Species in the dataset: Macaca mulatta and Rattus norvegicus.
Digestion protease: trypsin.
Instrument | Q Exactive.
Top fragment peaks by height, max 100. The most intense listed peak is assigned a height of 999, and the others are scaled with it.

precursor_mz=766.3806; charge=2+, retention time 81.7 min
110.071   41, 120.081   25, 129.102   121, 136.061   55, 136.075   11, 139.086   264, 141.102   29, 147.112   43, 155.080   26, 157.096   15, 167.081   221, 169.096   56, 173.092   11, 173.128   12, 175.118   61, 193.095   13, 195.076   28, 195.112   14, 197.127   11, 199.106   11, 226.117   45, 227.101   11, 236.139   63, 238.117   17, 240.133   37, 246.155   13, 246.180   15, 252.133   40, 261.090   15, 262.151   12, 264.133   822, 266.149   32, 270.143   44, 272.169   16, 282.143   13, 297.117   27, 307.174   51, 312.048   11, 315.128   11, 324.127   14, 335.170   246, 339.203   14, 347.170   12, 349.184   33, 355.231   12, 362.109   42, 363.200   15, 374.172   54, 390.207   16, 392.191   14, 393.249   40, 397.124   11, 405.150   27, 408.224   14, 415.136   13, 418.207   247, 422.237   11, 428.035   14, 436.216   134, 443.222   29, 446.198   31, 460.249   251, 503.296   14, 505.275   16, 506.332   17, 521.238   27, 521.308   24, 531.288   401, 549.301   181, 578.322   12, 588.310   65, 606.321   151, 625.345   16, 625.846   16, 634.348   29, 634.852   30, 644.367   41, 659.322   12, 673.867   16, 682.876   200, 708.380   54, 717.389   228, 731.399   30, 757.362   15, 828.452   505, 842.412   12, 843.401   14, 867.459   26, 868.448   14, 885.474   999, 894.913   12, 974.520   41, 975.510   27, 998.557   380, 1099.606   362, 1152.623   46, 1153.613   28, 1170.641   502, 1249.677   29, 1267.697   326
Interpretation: S(ph)PPATLGPSLAPTSR, 99%
Mods: phosphorylation on S1
Calculated monoisotopic mass: 1530.7443 Da
Bonds covered: 14 of 14
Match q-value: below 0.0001
From protein: Phosphatidylinositol 4,5-bisphosphate 5-phosphatase A (INPP5J, F6QC29)
Protein positions: 145-159
Species: Macaca mulatta
Measured neutral mass: 1530.747 Da
Assigned peaks: 175.118 y1, 262.151 y2, 363.200 y3, 460.249 y4, 531.288 y5, 644.367 y6, 731.399 y7, 828.452 y8, 885.474 y9, 998.557 y10, 1099.606 y11, 1170.641 y12, 1267.697 y13, 634.348 y13^2, 682.876 y14^2, 362.109 b3, 443.222 y4-NH3, 867.459 y9-H2O, 868.448 y9-NH3, 1152.623 y12-H2O, 1153.613 y12-NH3, 1249.677 y13-H2O, 625.345 y13-H2O^2, 673.867 y14-H2O^2, 167.081 b2-H3PO4, 264.133 b3-H3PO4, 335.170 b4-H3PO4, 415.136 b4-H2O, 436.216 b5-H3PO4, 549.301 b6-H3PO4, 606.321 b7-H3PO4, 974.520 b11-H3PO4, 717.389 parent-H3PO4^2, 141.102 internal-PA-CO, 155.080 internal-GP, 169.096 internal-PA, 173.092 internal-AT, 195.112 internal-PP, 199.106 internal-PT, 252.133 internal-PAT-H2O, 266.149 internal-PPA, 270.143 internal-PAT, 625.846 y13-H2O^2 iso1, 634.852 y13^2 iso1